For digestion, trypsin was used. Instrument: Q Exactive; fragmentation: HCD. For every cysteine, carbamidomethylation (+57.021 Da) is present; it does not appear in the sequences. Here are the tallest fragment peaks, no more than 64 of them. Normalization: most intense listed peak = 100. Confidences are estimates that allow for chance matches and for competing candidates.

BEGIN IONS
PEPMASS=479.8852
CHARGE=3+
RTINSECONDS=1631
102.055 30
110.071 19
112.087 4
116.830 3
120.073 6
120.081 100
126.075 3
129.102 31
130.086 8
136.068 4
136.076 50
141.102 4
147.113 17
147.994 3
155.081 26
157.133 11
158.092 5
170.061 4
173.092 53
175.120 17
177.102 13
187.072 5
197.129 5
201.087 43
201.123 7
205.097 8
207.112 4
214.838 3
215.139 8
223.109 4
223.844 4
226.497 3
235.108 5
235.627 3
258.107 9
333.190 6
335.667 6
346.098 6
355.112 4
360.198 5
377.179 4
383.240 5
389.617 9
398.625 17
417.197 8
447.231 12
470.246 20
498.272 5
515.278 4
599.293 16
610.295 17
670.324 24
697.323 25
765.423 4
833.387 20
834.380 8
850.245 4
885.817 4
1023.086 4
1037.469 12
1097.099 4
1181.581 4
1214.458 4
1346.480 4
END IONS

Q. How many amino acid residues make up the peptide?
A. Length: 13 residues.

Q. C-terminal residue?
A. Residue: arginine (R).

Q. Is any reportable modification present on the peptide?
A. No, none.

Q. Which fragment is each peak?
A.
175.120	y1+ +R
333.190	y3+ +SA
470.246	y4+ +H
235.627	y4++
599.293	y5+ +E
670.324	y6+ +A
335.667	y6++
833.387	y7+ +Y
417.197	y7++
1037.469	y9+ +GF
201.087	b2+ +AE
158.092	y1-NH3+
173.092	a2+
177.102	int GF-CO
187.072	int EG
205.097	int GF
207.112	int YA-CO
235.108	int YA
258.107	int AEG
102.055	E immonium
110.071	H immonium
112.087	R-NH3 immonium
120.081	F immonium
136.076	Y immonium

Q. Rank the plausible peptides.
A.
1. AEAEGFYAEHSAR (very high, 99%)

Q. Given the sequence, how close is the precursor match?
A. Taking 479.8846 as the calculated m/z, the error equals +1.2 ppm.

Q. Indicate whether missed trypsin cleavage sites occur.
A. No missed cleavages.

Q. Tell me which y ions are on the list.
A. y1, y3, y4, y5, y6, y7 and y9.

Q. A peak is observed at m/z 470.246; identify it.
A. It is y4+ at m/z 470.246: the last 4 residues (HSAR), charge 1+.